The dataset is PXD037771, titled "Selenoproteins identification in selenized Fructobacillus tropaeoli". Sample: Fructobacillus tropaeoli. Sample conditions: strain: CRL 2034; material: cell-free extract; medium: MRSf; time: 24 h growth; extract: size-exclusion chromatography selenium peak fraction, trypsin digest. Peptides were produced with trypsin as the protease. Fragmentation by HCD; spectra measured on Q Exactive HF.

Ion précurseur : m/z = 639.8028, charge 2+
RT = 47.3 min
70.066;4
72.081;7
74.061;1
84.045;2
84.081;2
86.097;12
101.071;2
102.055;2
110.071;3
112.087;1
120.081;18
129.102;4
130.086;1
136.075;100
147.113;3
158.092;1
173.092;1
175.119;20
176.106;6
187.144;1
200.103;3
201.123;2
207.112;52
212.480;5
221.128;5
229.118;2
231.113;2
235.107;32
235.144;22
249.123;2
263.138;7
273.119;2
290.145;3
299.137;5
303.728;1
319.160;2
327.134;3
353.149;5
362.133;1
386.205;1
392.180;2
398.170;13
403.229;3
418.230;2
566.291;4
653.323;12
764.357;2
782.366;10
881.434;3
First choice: AYYVESYLDR
How sure: 0.99
Modified residues: none
Chemical formula: C59H83N13O19
Mass error: -1.4 ppm
Explained intensity: 81%
Backbone bonds with an ion: 8 of 9
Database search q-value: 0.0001
Protein's organism: Fructobacillus tropaeoli
Precursor neutral mass: 1277.591 Da
Stretches of unproven order: A1-Y2
Annotation:
mz,ion
72.081,Imm-V
84.045,Imm-E-H2O
86.097,Imm-L/I
102.055,Imm-E
112.087,Imm-R-NH3
136.075,Imm-Y
158.092,y1-NH3
175.119,y1
201.123,internal-VE-CO
207.112,a2
229.118,internal-VE
235.107,b2
235.144,internal-YV-CO
263.138,internal-YV
273.119,y2-NH3
290.145,y2
299.137,internal-YY-CO
327.134,internal-YY
386.205,y3-NH3
392.180,internal-YVE
398.170,b3
403.229,y3
566.291,y4
653.323,y5
764.357,y6-H2O
782.366,y6
881.434,y7